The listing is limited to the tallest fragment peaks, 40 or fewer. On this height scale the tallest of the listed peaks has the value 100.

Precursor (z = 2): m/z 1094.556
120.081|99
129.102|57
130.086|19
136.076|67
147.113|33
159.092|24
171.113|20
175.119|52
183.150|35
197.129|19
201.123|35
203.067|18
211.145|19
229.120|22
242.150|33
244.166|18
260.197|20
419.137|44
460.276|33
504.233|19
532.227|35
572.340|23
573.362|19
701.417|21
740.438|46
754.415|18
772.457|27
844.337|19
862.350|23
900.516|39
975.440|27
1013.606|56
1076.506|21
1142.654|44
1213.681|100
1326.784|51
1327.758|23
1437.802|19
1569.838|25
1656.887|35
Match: DSTDLSDQIAELQAQIAELK
Estimated confidence: 0.99
Elemental formula: C92H154N24O37
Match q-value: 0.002
Specificity: one end was not made by the enzyme
Order taken from the database: D1-S2, T3-D4, D7-Q8, A17-E18
Matched peaks:
129.102: y1-18
130.086: y1-17
147.113: y1
201.123: int. LS
203.067: b2
229.120: int. DL
242.150: int. QI
260.197: y2
419.137: b4
460.276: y4
504.233: a5
532.227: b5
573.362: y5
701.417: y6
772.457: y7
844.337: b8-18
862.350: b8
900.516: y8
975.440: b9
1013.606: y9
1142.654: y10
1213.681: y11
1326.784: y12
1437.802: y13-17
1569.838: y14
1656.887: y15

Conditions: Experimental condition: strain: H9c2. Proteins were cut into peptides with trypsin. Dissociation method: HCD.